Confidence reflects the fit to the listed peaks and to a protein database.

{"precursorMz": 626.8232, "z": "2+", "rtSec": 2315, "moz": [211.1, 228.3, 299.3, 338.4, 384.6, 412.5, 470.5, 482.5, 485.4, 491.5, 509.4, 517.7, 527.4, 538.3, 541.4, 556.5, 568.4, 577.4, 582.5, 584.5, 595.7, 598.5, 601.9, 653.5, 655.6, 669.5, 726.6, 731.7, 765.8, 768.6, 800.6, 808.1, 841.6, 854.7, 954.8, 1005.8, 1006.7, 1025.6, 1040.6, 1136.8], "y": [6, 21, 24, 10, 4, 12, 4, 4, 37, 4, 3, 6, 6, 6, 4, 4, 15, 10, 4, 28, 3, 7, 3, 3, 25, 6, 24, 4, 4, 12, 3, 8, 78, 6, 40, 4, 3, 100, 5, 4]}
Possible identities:
1. VQAIDAAVFYR (confident, 99%)
Mods: none; Molecular formula: C58H89N15O16; Calculated mass: 1251.6612 Da; Precursor error: -23.4 ppm; Explained intensity: 84%; Cleavages seen: 9 of 10; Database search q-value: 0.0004; From protein: Neutrophil collagenase (MMP8, P22894); Location: 374-384; Precursor neutral mass: 1251.632 Da; Cleavage: one end was not made by the enzyme; Order not fixed by the main ion series: Y10-R11
Marked peaks: 1025.6 y9; 841.6 y7; 954.8 y8; 485.4 y3; 584.5 y4; 655.6 y5; 726.6 y6; 299.3 b3; 228.3 b2; 568.4 y10-H2O++; 412.5 b4; 768.6 b8; 338.4 y2; 577.4 y10++; 598.5 b6; 669.5 b7; 527.4 b5; 1136.8 y10-NH3; 509.4 b5-H2O

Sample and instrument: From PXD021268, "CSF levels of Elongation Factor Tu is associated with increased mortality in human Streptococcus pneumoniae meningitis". Source species: Homo sapiens. Recorded for this sample: material: cerebrospinal fluid; clinical group: pneumococcal meningitis; time: hospital admission, before antibiotics. The protein sample was treated with trypsin for digestion. Acquisition details: instrument LTQ Orbitrap, fragmentation CID. The fragment scans are low resolution (about ±0.5 m/z).